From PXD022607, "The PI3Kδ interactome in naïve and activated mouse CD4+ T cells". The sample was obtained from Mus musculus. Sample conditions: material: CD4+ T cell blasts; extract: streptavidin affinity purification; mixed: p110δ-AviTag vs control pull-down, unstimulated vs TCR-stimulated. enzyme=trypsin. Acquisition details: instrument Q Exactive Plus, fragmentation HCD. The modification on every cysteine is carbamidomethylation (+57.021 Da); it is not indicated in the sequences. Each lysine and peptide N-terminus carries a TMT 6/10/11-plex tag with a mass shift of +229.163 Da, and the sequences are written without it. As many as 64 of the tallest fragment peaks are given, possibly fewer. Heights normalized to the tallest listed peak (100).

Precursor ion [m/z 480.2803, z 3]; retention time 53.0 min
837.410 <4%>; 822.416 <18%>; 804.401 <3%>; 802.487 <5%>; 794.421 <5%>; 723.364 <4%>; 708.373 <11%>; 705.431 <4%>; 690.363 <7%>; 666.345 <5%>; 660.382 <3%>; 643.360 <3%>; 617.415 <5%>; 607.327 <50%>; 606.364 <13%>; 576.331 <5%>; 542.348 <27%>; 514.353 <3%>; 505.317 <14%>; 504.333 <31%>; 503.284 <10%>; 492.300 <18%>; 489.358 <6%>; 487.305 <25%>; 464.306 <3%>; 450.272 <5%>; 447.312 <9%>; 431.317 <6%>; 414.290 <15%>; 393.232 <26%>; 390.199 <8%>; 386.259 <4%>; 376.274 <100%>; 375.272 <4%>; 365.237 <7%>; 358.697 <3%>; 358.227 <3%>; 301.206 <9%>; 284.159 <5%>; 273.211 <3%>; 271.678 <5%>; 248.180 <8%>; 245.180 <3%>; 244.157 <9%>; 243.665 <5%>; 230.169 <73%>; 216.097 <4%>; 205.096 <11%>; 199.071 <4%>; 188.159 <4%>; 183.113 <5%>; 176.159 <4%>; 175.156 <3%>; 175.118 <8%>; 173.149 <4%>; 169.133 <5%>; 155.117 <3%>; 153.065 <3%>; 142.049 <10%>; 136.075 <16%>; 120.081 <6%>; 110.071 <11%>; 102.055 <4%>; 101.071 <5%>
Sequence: YVDTNLQK (confidence 0.99)
Molecular formula: C59[13C]8H109N13[15N]2O19
Calculated mass: 1437.8233 Da
Precursor mass error: -3.0 ppm
Intensity explained: 59%
Neutral mass: 1437.819 Da
Order taken from the database: none
Assigned peaks:
  376.274 y1
  504.333 y2
  617.415 y3
  393.232 b1
  492.300 b2
  607.327 b3
  708.373 b4
  822.416 b5
  487.305 y2-NH3
  244.157 y2-NH3 2+
  690.363 b4-H2O
  804.401 b5-H2O
  365.237 a1
  464.306 a2
  794.421 a5
  216.097 TN internal
  101.071 imm Q
  136.075 imm Y
  230.169 whole tag